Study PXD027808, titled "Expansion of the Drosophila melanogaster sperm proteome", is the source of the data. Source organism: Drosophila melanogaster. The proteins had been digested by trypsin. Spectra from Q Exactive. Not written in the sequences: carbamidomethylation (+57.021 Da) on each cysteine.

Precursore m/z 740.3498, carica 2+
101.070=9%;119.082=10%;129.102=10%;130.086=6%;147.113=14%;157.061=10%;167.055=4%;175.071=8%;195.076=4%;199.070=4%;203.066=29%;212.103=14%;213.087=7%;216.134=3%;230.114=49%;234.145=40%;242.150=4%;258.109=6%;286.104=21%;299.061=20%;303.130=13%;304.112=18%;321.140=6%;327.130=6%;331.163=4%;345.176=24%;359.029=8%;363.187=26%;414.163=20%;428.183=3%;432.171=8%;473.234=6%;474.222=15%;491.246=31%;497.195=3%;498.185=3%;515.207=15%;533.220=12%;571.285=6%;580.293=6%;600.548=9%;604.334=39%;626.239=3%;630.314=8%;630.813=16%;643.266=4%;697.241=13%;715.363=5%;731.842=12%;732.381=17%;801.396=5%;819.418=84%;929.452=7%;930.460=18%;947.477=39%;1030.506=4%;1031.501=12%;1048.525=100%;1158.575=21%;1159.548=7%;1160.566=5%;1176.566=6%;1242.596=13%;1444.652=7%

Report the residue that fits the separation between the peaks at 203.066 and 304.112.
The distance between the peaks is 101.046, which fits the residue mass of threonine (T), 101.048.

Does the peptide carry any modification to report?
Negative.

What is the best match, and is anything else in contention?
SDTQTQSQLQESK
Reliability: confident, 99%

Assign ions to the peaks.
mz,ion
101.070,Imm-Q
129.102,y1-H2O
130.086,y1-NH3
147.113,y1
175.071,a2
203.066,b2
212.103,internal TQ-H2O
216.134,y2-H2O
230.114,internal TQ
234.145,y2
242.150,internal QL
258.109,internal QE
286.104,b3-H2O
304.112,b3
331.163,internal TQT
345.176,y3-H2O
363.187,y3
414.163,b4-H2O
432.171,b4
473.234,y4-H2O
474.222,y4-NH3
491.246,y4
515.207,b5-H2O
533.220,b5
604.334,y5
630.314,y11-H2O++
630.813,y11-NH3++
643.266,b6-H2O
715.363,y6-NH3
731.842,parent-NH3++
732.381,y6
819.418,y7
930.460,y8-NH3
947.477,y8
1030.506,y9-H2O
1031.501,y9-NH3
1048.525,y9
1158.575,y10-H2O
1159.548,y10-NH3